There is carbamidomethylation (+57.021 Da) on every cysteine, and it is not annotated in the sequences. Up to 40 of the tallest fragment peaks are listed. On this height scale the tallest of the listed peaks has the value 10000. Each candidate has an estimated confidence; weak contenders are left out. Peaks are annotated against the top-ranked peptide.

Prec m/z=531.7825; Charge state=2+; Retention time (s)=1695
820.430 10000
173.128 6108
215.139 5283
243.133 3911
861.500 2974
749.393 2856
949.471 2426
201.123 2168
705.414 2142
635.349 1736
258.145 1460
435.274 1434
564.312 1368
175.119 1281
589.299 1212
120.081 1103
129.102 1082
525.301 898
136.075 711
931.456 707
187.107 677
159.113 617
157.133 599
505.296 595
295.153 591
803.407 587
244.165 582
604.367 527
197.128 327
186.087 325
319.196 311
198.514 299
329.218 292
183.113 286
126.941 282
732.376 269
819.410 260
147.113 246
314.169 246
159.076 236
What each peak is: 175.119 is y1 +R; 435.274 is y3 +FI; 564.312 is y4 +E; 635.349 is y5 +A; 749.393 is y6 +N; 820.430 is y7 +A; 949.471 is y8 +E; 243.133 is b2 +LE; 314.169 is b3 +A; 803.407 is y7-NH3; 931.456 is y8-H2O; 215.139 is a2; 186.087 is AN internal; 120.081 is F immonium
Candidate: LEANAEFIR
Conf.: 0.99
Modified residues: none; Elemental formula: C47H75N13O15; Monoisotopic mass: 1061.5506 Da; Precursor error: -0.1 ppm; Bond coverage: 7 of 8; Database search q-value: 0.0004; Peptide ends: one end was not made by the enzyme

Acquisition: The peptides come from proteins digested with trypsin. Fragmentation was carried out by HCD.